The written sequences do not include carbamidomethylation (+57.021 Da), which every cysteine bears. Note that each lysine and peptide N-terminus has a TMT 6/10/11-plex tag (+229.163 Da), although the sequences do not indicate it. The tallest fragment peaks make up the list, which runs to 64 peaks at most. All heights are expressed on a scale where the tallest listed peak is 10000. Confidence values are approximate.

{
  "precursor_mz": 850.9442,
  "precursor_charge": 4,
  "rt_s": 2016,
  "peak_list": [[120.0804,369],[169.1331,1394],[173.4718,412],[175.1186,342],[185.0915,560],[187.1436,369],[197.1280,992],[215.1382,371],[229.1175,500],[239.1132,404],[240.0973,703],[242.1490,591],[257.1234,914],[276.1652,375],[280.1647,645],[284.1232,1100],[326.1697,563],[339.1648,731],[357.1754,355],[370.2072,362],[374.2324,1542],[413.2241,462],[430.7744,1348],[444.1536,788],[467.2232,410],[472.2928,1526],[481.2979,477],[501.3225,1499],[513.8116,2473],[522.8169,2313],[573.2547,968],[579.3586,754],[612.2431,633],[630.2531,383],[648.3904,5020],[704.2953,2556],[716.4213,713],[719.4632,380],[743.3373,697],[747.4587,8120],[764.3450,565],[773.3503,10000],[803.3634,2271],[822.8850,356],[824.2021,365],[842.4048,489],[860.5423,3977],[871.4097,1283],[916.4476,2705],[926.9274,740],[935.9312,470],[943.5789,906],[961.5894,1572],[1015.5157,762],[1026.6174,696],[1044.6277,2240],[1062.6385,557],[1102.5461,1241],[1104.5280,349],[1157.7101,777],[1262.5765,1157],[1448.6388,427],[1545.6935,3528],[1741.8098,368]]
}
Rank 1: TAVFVLTTLQQVEPVPGECSVLVMCHTR
ID confidence: very high, 99%
Next best: -
Modifications: only the fixed ones
Chemical formula: C146[13C]4H247N38[15N]O44S3
Matched intensity: 80%
From protein: ATP-dependent RNA helicase SUB2 (CTHT_0012740, G0S189)
Taxon: Chaetomium thermophilum
Stretches of unproven order: T1-V3, L9-V12, G17-E18
Fragment assignments: 175.1186 -> y1+ +R, 276.1652 -> y2+ +T, 413.2241 -> y3+ +H, 573.2547 -> y4+ +C, 704.2953 -> y5+ +M, 803.3634 -> y6+ +V, 916.4476 -> y7+ +L, 1015.5157 -> y8+ +V, 1102.5461 -> y9+ +S, 1262.5765 -> y10+ +C, 1448.6388 -> y12+ +GE, 1545.6935 -> y13+ +P, 773.3503 -> y13++, 822.8850 -> y14++ +V, 1741.8098 -> y15+ +P, 871.4097 -> y15++, 935.9312 -> y16++ +E, 501.3225 -> b3+ +TAV, 648.3904 -> b4+ +F, 747.4587 -> b5+ +V, 860.5423 -> b6+ +L, 961.5894 -> b7+ +T, 1062.6385 -> b8+ +T, 764.3450 -> y13-H2O++, 926.9274 -> y16-H2O++, 1104.5280 -> y19-H2O++, 943.5789 -> b7-H2O+, 1044.6277 -> b8-H2O+, 1157.7101 -> b9-H2O+, 719.4632 -> a5+, 169.1331 -> int PV-CO, 187.1436 -> int LT-CO, 197.1280 -> int PV, 215.1382 -> int LT, 229.1175 -> int VE, 239.1132 -> int HT, 242.1490 -> int LQ, 257.1234 -> int QQ, 284.1232 -> int PGE, 326.1697 -> int VEP, 339.1648 -> int QVE-H2O, 357.1754 -> int QVE, 370.2072 -> int LQQ, 444.1536 -> int PGEC, 630.2531 -> int PGECSV, 120.0804 -> immonium F

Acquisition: The sample was sourced from Thermochaetoides thermophila. Experimental condition: strain: CGMCC 3.17990; material: mycelium; medium: CCM medium; time: 3 days growth; temperature: 30, 50 and 55 °C mixed in one TMT set; fraction: 3. The digesting enzyme was trypsin. These are HCD spectra acquired on Q Exactive Plus.